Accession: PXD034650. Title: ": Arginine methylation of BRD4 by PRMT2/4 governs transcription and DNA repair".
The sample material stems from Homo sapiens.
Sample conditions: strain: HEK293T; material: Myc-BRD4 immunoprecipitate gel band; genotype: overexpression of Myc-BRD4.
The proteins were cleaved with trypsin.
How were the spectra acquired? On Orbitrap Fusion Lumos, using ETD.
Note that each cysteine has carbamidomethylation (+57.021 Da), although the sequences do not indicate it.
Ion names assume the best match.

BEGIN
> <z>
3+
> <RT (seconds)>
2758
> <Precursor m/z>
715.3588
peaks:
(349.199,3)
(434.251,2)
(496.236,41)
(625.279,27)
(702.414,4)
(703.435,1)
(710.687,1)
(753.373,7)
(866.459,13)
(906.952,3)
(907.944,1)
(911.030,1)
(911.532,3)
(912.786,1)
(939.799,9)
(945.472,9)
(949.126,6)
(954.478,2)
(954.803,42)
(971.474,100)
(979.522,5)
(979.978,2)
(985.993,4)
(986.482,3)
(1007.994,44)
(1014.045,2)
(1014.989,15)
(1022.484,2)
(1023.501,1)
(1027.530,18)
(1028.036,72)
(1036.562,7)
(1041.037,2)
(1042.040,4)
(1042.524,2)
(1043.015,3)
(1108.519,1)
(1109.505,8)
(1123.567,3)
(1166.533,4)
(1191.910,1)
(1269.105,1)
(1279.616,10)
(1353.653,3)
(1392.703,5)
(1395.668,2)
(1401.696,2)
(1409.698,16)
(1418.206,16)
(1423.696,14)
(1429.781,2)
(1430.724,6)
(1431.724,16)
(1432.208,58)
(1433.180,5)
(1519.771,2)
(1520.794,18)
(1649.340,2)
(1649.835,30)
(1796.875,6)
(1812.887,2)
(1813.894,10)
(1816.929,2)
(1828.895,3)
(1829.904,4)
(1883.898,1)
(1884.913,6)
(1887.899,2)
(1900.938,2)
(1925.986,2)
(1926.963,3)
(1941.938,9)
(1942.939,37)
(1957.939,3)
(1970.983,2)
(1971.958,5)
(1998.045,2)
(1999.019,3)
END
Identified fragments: 349.199 z3; 496.236 z4; 625.279 z5; 702.414 c6; 753.373 z6; 866.459 z7; 906.952 z15++; 971.474 z16++; 1007.994 c17++; 1014.989 z17++; 1022.484 c8; 1036.562 z9; 1109.505 c9; 1166.533 c10; 1279.616 c11; 1392.703 c12; 1520.794 c13; 1649.835 c14; 1796.875 c15; 1812.887 z15; 1813.894 z15+H; 1941.938 z16; 1942.939 z16+H
Sequence: VSEQLKCCSGILKEM[Oxidation]FAK
Probability correct: 99%
Chemical formula: C91H154N24O29S3; Monoisotopic mass: 2143.0476 Da; Bonds covered: 13 of 17; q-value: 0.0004; Protein: Bromodomain-containing protein 4 (BRD4, O60885); Location: 350-367; Taxon: Homo sapiens; Observed mass: 2143.055 Da